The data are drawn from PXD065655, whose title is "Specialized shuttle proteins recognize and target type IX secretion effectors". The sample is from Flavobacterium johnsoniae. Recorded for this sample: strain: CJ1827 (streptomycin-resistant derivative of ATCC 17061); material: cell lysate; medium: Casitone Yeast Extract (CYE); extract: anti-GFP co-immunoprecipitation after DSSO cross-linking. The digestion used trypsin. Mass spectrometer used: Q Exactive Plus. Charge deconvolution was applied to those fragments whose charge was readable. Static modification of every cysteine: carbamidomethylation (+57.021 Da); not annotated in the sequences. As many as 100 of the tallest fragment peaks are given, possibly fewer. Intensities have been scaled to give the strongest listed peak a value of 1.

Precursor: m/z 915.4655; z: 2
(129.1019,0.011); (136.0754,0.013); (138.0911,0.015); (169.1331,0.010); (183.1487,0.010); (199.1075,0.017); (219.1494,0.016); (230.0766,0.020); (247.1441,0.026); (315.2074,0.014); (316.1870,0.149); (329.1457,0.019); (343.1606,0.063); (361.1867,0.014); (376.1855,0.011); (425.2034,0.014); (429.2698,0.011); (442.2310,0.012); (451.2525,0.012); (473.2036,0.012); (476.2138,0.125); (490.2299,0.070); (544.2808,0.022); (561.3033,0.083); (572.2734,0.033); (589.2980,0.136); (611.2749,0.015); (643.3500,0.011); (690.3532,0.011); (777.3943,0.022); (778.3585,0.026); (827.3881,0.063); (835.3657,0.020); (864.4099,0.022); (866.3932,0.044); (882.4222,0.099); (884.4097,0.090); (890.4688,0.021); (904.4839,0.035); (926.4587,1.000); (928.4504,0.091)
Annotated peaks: none
Interpretation: none found
Neutral mass: 1828.916 Da